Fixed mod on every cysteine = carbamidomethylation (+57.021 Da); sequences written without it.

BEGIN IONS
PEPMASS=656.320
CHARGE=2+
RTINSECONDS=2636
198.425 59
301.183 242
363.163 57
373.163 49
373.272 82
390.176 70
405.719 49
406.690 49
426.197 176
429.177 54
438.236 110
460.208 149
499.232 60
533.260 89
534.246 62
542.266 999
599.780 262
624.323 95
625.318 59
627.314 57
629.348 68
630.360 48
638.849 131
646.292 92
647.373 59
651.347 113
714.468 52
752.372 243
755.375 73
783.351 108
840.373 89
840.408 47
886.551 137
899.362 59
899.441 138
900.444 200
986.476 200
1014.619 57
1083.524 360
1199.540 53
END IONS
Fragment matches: y3 +GPK at 301.183; y4 +H at 438.236; y5 +W at 624.323; y6 +Q at 752.372; y7 +F at 899.441; y8 +S at 986.476; y9 +P at 1083.524; y9++ at 542.266; y10++ +D at 599.780; y9-H2O++ at 533.260; int. SFQ at 363.163; int. PSFQW at 646.292; int. PSFQWH at 783.351
Best hit: IDPSFQWHGPK - confident
Molecular formula: C62H86N16O16
Calculated mass: 1310.6408 Da
Bonds covered: 8 of 10
Observed mass: 1310.625 Da
Peptide ends: one end was not made by the enzyme

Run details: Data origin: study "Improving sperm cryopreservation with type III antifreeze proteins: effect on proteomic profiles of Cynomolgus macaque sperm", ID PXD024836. Recorded for this sample: organism: Macaca fascicularis; material: sperm. The peptides result from digestion with trypsin. Data acquired on timsTOF Pro.